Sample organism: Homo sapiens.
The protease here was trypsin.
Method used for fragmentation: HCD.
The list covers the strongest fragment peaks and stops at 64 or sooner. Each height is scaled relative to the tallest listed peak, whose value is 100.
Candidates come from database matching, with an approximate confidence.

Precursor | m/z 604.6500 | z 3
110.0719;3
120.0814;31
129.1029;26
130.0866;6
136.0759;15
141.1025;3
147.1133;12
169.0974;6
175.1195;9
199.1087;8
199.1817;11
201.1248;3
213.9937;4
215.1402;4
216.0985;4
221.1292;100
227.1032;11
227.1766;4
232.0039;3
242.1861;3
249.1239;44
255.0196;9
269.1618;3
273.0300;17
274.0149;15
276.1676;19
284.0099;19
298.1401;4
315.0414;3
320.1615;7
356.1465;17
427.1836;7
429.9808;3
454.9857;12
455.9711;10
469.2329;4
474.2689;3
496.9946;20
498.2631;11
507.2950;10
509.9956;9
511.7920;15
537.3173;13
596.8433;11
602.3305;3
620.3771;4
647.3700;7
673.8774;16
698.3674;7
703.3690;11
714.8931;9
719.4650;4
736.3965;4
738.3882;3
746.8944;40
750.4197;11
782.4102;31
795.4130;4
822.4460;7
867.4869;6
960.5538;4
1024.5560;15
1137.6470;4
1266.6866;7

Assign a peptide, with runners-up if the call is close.
TFAPEEISAM[Oxidation]VLTKMK
Estimated confidence: very strong

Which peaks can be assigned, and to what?
221.1292 a2; 249.1239 b2; 746.8944 y13^2; 782.4102 y14^2; 120.0814 immonium F; 129.1029 y1-H2O; 356.1465 int(PEE); 1024.5560 y9; 147.1133 y1; 227.1032 int(PE); 498.2631 y13^3; 507.2950 y4; 714.8931 y13-CH4SO^2; 199.1087 int(PE-CO); 427.1836 int(APEE); 698.3674 y12^2; 1266.6866 y11; 320.1615 b3; 130.0866 y1-NH3; 169.0974 int(AP); 298.1401 int(APE); 215.1402 int(LT); 1137.6470 y10; 960.5538 y9-CH4SO; 469.2329 int(PEEI); 620.3771 y5; 141.1025 int(AP-CO); 201.1248 int(IS)